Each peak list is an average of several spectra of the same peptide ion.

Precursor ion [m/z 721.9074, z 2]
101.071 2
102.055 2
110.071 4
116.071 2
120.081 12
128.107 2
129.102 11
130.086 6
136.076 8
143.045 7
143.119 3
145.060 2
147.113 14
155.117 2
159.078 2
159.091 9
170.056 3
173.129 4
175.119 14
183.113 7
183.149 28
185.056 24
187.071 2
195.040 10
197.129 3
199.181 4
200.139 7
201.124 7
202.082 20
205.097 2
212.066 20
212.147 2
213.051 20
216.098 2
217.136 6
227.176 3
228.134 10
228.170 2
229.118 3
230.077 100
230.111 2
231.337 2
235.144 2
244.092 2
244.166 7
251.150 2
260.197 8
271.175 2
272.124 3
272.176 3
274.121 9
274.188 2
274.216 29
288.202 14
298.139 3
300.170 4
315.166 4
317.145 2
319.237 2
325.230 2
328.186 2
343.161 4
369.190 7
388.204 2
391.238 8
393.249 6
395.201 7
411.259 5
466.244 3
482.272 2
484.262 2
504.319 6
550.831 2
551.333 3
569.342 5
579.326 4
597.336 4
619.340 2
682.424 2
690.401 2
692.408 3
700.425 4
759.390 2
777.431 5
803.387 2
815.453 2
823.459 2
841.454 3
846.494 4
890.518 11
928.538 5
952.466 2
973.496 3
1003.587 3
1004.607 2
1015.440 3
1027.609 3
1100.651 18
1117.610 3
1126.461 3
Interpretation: DNIPLLSWLMLK
Conf.: 0.99
Next best: none
Modified residues: none
Formula: C68H111N15O17S
Matched intensity: 43%
Residues the ladder does not order: D1-N2, P4-L5
Fragment assignments: 147.113 [y1], 260.197 [y2], 391.238 [y3], 504.319 [y4], 690.401 [y5], 777.431 [y6], 890.518 [y7], 1100.651 [y9], 550.831 [y9 2+], 230.077 [b2], 343.161 [b3], 129.102 [y1-H2O], 130.086 [y1-NH3], 212.066 [b2-H2O], 213.051 [b2-NH3], 202.082 [a2], 315.166 [a3], 411.259 [int. PLLS], 597.336 [int. PLLSW], 159.091 [imm(W)], 551.333 [y9 2+ isotope]

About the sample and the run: Sample species: Escherichia coli. Fragmentation was done with HCD.